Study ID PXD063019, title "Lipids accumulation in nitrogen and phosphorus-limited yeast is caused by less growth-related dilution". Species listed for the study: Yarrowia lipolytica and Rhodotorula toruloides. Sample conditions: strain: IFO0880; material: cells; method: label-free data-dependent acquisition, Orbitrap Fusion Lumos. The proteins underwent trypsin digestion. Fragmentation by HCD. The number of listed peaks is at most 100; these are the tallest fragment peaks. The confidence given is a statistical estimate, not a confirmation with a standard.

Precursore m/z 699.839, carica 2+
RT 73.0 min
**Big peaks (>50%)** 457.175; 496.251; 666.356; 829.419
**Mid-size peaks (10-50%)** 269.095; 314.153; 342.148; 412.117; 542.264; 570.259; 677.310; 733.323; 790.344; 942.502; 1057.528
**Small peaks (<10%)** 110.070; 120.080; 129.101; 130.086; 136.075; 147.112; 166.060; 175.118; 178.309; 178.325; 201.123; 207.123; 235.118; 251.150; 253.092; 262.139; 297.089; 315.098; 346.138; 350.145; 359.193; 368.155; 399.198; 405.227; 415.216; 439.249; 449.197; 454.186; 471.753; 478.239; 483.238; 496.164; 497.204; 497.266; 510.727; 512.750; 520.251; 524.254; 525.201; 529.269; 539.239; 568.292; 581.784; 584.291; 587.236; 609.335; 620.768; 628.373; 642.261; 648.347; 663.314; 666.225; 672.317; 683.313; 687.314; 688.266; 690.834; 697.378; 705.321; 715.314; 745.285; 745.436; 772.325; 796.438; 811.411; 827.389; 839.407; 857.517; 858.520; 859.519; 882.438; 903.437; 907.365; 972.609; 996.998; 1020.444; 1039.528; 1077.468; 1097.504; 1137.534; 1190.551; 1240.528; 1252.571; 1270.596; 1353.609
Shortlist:
  C(nem)IDIYGLPHDK | firm, 99%
Modifications: N-ethylmaleimide on C1
Theoretical neutral mass: 1397.6649 Da
Backbone bonds with an ion: 9 of 10
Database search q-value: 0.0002
Neutral mass: 1397.663 Da
Cleavage: one end was not made by the enzyme
Order not shown by the fragments: C1-I2
Annotated peaks: 110.070 is Imm-H, 129.101 is y1-H2O, 130.086 is y1-NH3, 136.075 is Imm-Y, 147.112 is y1, 207.123 is internal PH-CO, 235.118 is internal PH, 253.092 is internal HD, 262.139 is y2, 314.153 is a2, 342.148 is b2, 350.145 is internal PHD, 399.198 is y3, 405.227 is internal GLPH, 415.216 is y7²⁺, 457.175 is b3, 471.753 is y8²⁺, 478.239 is y4-H2O, 496.251 is y4, 529.269 is y9²⁺, 542.264 is a4, 570.259 is b4, 609.335 is y5, 648.347 is y6-H2O, 666.356 is y6, 690.834 is p-H2O²⁺, 715.314 is b5-H2O, 733.323 is b5, 772.325 is b6-H2O, 790.344 is b6, 811.411 is y7-H2O, 829.419 is y7, 942.502 is y8, 1039.528 is y9-H2O, 1057.528 is y9, 1137.534 is b9, 1252.571 is b10